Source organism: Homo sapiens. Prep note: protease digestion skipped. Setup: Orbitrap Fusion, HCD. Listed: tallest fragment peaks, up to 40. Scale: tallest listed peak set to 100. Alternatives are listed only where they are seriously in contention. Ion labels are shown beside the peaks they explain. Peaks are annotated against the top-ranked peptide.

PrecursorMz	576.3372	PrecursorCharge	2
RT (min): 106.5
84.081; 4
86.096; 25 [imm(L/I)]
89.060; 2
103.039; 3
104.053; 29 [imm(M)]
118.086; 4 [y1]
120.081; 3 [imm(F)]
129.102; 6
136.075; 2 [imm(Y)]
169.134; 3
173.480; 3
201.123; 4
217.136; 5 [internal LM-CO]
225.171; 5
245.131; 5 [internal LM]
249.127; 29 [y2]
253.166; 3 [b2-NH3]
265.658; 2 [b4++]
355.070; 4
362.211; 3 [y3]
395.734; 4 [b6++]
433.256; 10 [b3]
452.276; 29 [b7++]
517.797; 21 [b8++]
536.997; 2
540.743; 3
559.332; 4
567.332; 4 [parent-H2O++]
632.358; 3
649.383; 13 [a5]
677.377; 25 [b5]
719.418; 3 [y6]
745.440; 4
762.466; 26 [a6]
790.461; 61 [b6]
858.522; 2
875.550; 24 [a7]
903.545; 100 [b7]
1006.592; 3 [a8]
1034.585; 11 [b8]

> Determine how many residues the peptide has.
9 amino acid residues.

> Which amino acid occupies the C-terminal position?
It is valine (V).

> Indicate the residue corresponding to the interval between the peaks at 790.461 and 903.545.
The spacing comes out at 113.084. That corresponds to leucine or isoleucine (L/I), residue mass 113.084.

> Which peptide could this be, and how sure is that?
RIYPFLLMV [high]

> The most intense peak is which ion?
It is b7 at m/z 903.545: the first 7 residues (RIYPFLL), charge 1+.

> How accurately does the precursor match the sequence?
The calculated value is m/z 576.3359, and the resulting error is +2.2 ppm.